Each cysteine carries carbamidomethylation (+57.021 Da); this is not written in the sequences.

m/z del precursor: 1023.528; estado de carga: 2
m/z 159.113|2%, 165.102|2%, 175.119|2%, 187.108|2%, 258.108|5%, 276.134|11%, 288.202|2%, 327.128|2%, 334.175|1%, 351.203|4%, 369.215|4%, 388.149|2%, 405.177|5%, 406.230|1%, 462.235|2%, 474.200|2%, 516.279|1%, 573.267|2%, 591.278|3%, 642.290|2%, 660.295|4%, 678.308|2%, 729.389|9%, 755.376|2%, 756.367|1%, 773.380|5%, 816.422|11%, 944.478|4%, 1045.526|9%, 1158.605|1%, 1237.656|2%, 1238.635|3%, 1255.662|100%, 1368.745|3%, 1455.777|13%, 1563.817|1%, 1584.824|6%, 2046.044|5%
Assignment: SVFQESLPLTQSPSQELR
Estimated confidence: very high, 99%
Could also be: none close
Modifications: none
Molecular formula: C89H144N24O31
Matched intensity: 90%
Protein match: OCIA domain-containing protein (NEMVEDRAFT_v1g199578, A7RN54)
Location: 130-147
Organism: Nematostella vectensis
Residues the ladder does not order: S1-V2, P13-E16
Assigned peaks: 159.113 [a2] | 175.119 [y1] | 187.108 [b2] | 258.108 [QE internal] | 276.134 [FQ internal] | 288.202 [y2] | 334.175 [b3] | 405.177 [FQE internal] | 462.235 [b4] | 573.267 [b5-H2O] | 591.278 [b5] | 660.295 [b6-H2O] | 678.308 [b6] | 729.389 [y6] | 773.380 [b7-H2O] | 816.422 [y7] | 944.478 [y8] | 1045.526 [y9] | 1158.605 [y10] | 1237.656 [y11-H2O] | 1238.635 [y11-NH3] | 1255.662 [y11] | 1368.745 [y12] | 1455.777 [y13] | 1584.824 [y14] | 2046.044 [precursor]

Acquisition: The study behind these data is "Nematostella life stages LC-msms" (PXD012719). Biological source: Nematostella vectensis. Digestion was done with trypsin. Mass spectrometer: Q Exactive. Where isotope peaks gave a fragment's charge, it was converted to its singly charged m/z.